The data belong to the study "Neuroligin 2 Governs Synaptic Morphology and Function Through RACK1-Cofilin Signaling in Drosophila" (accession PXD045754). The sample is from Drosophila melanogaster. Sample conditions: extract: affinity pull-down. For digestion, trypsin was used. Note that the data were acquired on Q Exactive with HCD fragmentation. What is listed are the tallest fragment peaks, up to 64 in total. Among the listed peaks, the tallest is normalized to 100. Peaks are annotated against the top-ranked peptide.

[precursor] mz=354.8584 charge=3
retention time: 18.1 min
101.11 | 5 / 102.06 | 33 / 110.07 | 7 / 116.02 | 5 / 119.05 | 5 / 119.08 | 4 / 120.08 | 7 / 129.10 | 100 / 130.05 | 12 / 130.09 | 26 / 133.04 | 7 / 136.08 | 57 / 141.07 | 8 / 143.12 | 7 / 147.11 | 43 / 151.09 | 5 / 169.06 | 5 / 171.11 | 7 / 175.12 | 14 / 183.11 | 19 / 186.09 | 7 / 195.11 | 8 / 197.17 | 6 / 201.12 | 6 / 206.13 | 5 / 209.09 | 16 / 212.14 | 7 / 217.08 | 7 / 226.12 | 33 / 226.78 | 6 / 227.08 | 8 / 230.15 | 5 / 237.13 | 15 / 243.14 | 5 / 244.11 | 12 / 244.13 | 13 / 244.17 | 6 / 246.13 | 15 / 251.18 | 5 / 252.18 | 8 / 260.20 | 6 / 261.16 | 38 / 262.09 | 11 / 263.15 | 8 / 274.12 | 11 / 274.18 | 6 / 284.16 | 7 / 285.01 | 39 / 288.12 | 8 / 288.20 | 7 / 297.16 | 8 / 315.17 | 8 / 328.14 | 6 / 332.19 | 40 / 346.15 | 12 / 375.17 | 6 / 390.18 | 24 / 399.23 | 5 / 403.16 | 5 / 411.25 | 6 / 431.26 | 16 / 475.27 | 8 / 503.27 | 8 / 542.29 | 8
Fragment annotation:
a1: 101.11
imm(E): 102.06
y1-H2O: 129.10
y1-NH3: 130.09
imm(C(cam)): 133.04
y1: 147.11
b2-H2O: 212.14
b2: 230.15
y2-H2O: 243.14
y2-NH3: 244.13
y2: 261.16
y3-NH3: 315.17
y3: 332.19
internal TC[Carbamidomethyl]L: 375.17
b3: 390.18
internal C[Carbamidomethyl]LE: 403.16
y4: 431.26
a4: 475.27
b4: 503.27
y5-H2O: 542.29
Putative peptide: KTC[Carbamidomethyl]LEVANK
Reliability: 99%
Chemical formula: C44H79N13O15S
Monoisotopic mass: 1061.5539 Da
Precursor mass error: -0.5 ppm
Share of listed intensity explained: 46%
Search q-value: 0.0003
Neutral mass: 1061.553 Da
Order not fixed by the main ion series: K1-T2